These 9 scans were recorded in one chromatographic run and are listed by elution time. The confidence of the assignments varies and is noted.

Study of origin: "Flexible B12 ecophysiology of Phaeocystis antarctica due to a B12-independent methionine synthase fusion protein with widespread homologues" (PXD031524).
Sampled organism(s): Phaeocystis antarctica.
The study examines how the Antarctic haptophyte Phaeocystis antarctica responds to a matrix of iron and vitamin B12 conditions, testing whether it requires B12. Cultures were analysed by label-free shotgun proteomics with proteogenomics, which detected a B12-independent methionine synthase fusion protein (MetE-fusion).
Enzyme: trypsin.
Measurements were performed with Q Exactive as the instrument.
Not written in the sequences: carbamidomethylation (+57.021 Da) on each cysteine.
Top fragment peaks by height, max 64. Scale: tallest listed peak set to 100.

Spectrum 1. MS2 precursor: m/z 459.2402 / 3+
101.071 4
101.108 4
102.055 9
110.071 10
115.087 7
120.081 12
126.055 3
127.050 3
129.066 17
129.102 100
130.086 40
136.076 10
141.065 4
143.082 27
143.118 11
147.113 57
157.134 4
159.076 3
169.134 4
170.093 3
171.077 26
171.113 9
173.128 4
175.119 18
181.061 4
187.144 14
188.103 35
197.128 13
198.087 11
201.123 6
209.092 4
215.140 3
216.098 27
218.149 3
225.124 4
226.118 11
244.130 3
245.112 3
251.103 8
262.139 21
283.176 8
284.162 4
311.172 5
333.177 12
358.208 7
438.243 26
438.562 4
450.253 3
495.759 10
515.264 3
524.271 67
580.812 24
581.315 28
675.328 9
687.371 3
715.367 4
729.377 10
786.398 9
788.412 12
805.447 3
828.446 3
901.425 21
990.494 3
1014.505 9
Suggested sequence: NTLGDSEK[+42.0470]GVADK
Match confidence: 0.80
Not ruled out: n/a
Labelled peaks:
imm(K): 101.108
imm(E): 102.055
y1-H2O: 129.102
y1-NH3: 130.086
int. LG-CO: 143.118
y1: 147.113
int. LG: 171.113
int. TL-CO: 187.144
a2: 188.103
int. TL-H2O: 197.128
b2-H2O: 198.087
int. TL: 215.140
b2: 216.098
y2-H2O: 244.130
y2-NH3: 245.112
y2: 262.139
b3-H2O: 311.172
y3: 333.177
y8++: 438.243
y9++: 495.759
y10-H2O++: 515.264
y10++: 524.271
y11++: 580.812
y11++ isotope: 581.315

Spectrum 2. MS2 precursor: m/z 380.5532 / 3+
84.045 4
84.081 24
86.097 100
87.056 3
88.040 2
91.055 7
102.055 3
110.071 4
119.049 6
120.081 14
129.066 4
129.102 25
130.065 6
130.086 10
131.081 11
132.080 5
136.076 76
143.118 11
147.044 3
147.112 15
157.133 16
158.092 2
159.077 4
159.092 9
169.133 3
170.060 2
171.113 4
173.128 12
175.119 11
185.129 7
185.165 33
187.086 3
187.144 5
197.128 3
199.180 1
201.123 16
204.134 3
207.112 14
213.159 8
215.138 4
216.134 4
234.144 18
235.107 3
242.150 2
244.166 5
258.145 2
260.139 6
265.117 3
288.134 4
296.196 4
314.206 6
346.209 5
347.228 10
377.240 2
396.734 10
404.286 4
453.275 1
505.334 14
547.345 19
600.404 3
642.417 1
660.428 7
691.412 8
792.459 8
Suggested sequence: YAITWTSK[+42.0470]K
Match confidence: 0.85
Not ruled out: n/a
Protein: Photosystem I reaction center subunit II (psaD, G9FI62)
Labelled peaks:
imm(K-NH3): 84.081
imm(L/I): 86.097
y1-H2O: 129.102
y1-NH3: 130.086
imm(Y): 136.076
y1: 147.112
int. AI-CO: 157.133
imm(W): 159.092
int. AI: 185.129
int. IT-CO: 187.144
int. IT-H2O: 197.128
a2: 207.112
int. IT: 215.138
b2: 235.107
y4-H2O++: 244.166
int. TW-CO: 260.139
int. TW: 288.134
y5++: 346.209
y6++: 396.734
y3: 404.286
y7++: 453.275
y4: 505.334
y5: 691.412
y6: 792.459

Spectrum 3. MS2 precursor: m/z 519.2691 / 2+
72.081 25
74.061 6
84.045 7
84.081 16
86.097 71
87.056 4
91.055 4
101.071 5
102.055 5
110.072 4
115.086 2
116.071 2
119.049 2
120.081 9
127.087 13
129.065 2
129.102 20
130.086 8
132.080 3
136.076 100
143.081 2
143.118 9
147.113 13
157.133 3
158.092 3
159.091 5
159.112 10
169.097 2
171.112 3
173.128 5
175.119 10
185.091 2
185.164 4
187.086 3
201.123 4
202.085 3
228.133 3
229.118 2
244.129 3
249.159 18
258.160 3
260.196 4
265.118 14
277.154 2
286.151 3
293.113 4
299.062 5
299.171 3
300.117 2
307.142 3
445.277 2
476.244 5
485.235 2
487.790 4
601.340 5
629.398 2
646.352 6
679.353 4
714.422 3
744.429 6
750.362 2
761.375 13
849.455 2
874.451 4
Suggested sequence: YEDAINALK picked at isotope +1
Match confidence: 0.65
Not ruled out: YLDGLTAER (prob. 0.10)
Labelled peaks for the first candidate:
imm(E-H2O): 84.045
imm(K-NH3): 84.081
imm(L/I): 86.097
imm(N): 87.056
imm(E): 102.055
y1-H2O: 129.102
y1-NH3: 130.086
imm(Y): 136.076
y1: 147.113
int. IN: 228.133
y2: 260.196
a2: 265.118
b2: 293.113
int. AIN: 299.171
y4: 445.277
y6: 629.398
y7: 744.429

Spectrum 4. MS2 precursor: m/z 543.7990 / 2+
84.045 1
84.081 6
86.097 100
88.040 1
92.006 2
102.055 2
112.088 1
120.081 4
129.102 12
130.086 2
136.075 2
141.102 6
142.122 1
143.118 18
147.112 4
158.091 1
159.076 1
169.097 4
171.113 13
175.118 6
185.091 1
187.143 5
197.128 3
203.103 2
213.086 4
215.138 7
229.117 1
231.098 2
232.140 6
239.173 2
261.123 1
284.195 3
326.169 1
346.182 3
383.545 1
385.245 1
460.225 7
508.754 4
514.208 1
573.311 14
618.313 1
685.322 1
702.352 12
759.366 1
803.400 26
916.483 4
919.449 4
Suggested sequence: GLLTEINNGR
Match confidence: 0.75
Not ruled out: n/a
Labelled peaks:
imm(E-H2O): 84.045
imm(L/I): 86.097
imm(E): 102.055
imm(R-NH3): 112.088
a2: 143.118
y1-NH3: 158.091
b2: 171.113
y1: 175.118
int. LT-CO: 187.143
int. LT-H2O: 197.128
int. TE-CO: 203.103
int. TE-H2O: 213.086
int. LT: 215.138
int. TE: 231.098
y2: 232.140
b3: 284.195
y3: 346.182
b4: 385.245
y4: 460.225
y5: 573.311
y6-NH3: 685.322
y6: 702.352
y7: 803.400
y8: 916.483

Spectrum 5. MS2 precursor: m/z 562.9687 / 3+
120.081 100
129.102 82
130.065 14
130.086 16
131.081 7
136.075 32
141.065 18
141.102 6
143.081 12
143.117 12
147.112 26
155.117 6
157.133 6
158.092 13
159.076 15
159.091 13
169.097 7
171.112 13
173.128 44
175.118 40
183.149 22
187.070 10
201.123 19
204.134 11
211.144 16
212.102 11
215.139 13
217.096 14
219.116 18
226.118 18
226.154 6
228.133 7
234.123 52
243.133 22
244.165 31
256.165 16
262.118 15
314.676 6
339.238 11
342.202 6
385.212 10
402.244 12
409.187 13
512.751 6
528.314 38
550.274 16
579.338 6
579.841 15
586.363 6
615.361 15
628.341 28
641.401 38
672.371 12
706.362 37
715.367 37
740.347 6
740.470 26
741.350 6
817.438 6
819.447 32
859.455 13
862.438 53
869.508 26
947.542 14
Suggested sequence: GTNADAPIKLGVNGFGR
Match confidence: 0.99
Not ruled out: n/a
Protein: Glyceraldehyde-3-phosphate dehydrogenase (PANT1444_LOCUS10262, A0A7S0EMD8); Specificity: one end was not made by the enzyme
Labelled peaks:
imm(F): 120.081
a2: 131.081
b2-H2O: 141.065
y1-NH3: 158.092
b2: 159.076
y1: 175.118
int. GFG: 262.118
int. PIK: 339.238
y5: 550.274
y11++: 579.338
y13++: 672.371
y7: 706.362
b8: 740.347
y8: 819.447
y9: 947.542

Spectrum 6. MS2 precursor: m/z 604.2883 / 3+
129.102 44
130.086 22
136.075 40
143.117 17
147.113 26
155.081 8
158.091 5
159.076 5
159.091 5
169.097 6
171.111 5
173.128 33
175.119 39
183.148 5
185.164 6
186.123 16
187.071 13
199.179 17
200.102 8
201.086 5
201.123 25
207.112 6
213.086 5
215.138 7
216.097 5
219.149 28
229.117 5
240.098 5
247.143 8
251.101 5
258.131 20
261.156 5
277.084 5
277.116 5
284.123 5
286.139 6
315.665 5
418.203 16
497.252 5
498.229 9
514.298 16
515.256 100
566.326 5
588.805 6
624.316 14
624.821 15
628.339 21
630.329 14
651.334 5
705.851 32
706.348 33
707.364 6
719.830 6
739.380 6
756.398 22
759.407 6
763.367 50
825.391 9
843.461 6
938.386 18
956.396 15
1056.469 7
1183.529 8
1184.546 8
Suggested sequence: no reliable match

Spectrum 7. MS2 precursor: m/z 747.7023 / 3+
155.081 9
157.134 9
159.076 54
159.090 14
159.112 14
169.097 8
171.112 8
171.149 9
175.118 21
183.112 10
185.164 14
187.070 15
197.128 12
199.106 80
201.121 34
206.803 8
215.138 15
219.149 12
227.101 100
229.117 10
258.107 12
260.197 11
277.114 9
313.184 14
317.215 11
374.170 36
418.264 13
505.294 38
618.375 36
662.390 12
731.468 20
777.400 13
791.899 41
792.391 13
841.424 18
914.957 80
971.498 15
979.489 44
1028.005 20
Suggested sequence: DAPEFVEQSVEQEILSTGIK + a sodium ion in place of a proton (+21.982 Da) (site open)
Match confidence: 0.90
Not ruled out: n/a
Protein: ATP synthase subunit beta (PANT1444_LOCUS20575, A0A7S0I4T9)
Labelled peaks:
a2: 159.076
y3++: 159.112
int. AP: 169.097
int. GI: 171.112
b2: 187.070
int. PE-CO: 199.106
y4-NH3++: 201.121
int. PE: 227.101
int. VE: 229.117
int. EQ: 258.107
y2: 260.197
int. EF: 277.114
y3: 317.215
int. PEF: 374.170
y4: 418.264
y5: 505.294
y6: 618.375
y7: 731.468
y14++: 791.899
y15++: 841.424
y16++: 914.957
y17++: 979.489
y18++: 1028.005

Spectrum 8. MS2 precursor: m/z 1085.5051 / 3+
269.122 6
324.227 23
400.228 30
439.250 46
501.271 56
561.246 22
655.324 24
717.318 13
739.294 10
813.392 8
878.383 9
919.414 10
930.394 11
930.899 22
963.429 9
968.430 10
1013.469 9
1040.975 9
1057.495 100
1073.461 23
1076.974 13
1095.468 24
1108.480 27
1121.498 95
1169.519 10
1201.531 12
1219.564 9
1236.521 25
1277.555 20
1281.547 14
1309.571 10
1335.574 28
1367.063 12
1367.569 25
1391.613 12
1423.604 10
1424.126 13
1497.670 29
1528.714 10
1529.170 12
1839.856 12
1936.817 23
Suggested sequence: VVPLLDTDWAGVEPGNYGIDPFNM[+15.9949]DTPQR, carrying a sodium ion in place of a proton (+21.982 Da) at an undetermined site
Match confidence: 0.40
Not ruled out: n/a
Labelled peaks:
int. PGN: 269.122
int. PLL: 324.227
y3: 400.228
int. PLLD: 439.250
y4: 501.271
y9++: 561.246
int. PLLDTD: 655.324
y16++: 919.414
y9-CH4SO: 1057.495
y20++: 1108.480
y9: 1121.498
y21-CH4SO++: 1169.519
y21++: 1201.531
y10: 1236.521
y23-CH4SO++: 1277.555
y23++: 1309.571
y24++: 1367.063
y24++ isotope: 1367.569
y25-CH4SO++: 1391.613
y25++: 1423.604
y27++: 1528.714

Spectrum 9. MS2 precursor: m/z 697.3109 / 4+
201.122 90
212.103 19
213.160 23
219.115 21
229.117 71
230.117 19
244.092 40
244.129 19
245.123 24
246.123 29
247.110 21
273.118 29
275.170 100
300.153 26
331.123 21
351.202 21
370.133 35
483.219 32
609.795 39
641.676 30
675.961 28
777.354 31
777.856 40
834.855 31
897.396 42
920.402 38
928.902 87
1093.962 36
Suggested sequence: GSGADIVGSWSTDGYDHM[+15.9949]ESK[+14.0157]SVDGAK
Match confidence: 0.10
Not ruled out: GSGADIVGSWSTDGYDHM[+15.9949]ESKSVD[+14.0157]GAK (prob. 0.10); GSGADIVGSWSTDGYDHM[+15.9949]E[+14.0157]SKSVDGAK (prob. 0.10)
Labelled peaks for the first candidate:
y2-NH3: 201.122
int. IV: 213.160
int. DI: 229.117
int. GAD: 244.092
int. VGS: 244.129
a4: 245.123
b4: 273.118
y3: 275.170
int. ADI: 300.153
int. SGAD: 331.123
y7-NH3++: 351.202
b5-H2O: 370.133
b6-H2O: 483.219
y11++: 609.795
y14++: 777.354
y14++ isotope: 777.856
y15++: 834.855
y17-NH3++: 920.402
y17++: 928.902
y20++: 1093.962